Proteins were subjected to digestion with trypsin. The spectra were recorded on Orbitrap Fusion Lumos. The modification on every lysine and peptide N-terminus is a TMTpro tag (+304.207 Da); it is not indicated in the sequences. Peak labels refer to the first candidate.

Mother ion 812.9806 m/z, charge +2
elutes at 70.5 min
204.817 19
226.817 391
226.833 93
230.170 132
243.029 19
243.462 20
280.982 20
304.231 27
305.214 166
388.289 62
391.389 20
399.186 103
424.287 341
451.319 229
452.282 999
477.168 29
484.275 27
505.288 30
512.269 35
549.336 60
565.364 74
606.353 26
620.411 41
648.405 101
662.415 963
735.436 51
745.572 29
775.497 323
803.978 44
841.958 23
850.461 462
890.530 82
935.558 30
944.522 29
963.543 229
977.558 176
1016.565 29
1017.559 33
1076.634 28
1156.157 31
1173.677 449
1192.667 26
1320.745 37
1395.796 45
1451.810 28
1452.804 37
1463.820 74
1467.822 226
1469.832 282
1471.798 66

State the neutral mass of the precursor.
Neutral mass = 2 × (m/z − 1.00728) = 1623.947 Da.

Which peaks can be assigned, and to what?
451.319,y1 +K
565.364,y2 +N
662.415,y3 +P
775.497,y4 +L
890.530,y5 +D
977.558,y6 +S
1076.634,y7 +V
1173.677,y8 +P
452.282,b1 +F
549.336,b2 +P
648.405,b3 +V
735.436,b4 +S
850.461,b5 +D
963.543,b6 +L
424.287,a1
620.411,a3
803.978,prec-H2O++
399.186,int PVSD
512.269,int PVSDL
305.214,whole tag

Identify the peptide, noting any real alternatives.
#1 FPVSDLPNK 99%

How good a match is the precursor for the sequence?
Calculated m/z 812.9813 implies an error of -0.9 ppm.